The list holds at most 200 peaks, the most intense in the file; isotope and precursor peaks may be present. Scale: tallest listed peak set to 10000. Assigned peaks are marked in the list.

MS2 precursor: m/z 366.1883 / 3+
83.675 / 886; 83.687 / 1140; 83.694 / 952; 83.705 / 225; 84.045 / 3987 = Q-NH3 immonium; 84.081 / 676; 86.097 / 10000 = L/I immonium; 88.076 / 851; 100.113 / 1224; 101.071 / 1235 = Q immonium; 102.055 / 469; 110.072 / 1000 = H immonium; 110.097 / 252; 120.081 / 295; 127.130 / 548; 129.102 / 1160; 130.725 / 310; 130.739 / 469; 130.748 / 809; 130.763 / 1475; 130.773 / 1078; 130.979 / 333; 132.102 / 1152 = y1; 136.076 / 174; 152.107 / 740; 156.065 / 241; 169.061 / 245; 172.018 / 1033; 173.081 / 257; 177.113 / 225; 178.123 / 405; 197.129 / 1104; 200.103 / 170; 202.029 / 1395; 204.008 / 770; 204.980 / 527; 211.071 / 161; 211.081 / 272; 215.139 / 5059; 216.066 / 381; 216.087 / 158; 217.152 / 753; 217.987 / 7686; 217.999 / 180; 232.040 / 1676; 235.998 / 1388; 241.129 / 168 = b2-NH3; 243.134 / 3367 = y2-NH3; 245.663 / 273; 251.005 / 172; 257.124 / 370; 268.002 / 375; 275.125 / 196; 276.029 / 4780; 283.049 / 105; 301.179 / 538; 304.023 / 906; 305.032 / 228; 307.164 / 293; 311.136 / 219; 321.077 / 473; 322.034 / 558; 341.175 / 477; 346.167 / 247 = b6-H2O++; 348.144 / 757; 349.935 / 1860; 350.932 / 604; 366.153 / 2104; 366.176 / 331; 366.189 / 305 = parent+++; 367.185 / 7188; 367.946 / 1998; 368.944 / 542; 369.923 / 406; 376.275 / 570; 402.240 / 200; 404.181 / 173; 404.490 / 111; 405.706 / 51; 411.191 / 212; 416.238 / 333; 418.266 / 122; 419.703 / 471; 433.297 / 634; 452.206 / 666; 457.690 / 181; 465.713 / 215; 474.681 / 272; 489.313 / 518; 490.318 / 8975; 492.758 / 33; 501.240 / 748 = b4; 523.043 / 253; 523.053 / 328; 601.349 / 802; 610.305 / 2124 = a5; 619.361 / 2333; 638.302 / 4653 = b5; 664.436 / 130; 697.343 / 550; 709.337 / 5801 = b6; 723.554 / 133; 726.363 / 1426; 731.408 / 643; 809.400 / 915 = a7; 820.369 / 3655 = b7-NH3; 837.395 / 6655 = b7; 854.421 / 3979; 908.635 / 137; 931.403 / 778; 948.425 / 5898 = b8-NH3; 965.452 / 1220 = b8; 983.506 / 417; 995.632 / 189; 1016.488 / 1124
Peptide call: TRQDHAQQL (very high)
Chemical formula: C44H73N17O16 | Monoisotopic mass: 1095.5421 Da | Bonds covered: 5 of 8 | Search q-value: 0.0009 | Taxon: Homo sapiens | Measured neutral mass: 1095.543 Da

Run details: The sample was prepared from Homo sapiens. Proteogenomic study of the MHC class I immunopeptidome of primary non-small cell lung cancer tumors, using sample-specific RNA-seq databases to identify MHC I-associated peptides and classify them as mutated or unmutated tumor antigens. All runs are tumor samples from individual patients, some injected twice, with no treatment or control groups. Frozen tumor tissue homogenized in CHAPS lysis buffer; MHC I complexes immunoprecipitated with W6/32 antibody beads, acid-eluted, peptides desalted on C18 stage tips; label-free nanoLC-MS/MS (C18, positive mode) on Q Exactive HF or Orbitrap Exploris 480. Experimental condition: material: lung tumor tissue; clinical group: non-small cell lung carcinoma; extract: MHC class I immunoprecipitation (W6/32), eluted peptides. These peptides were analyzed without prior protease digestion.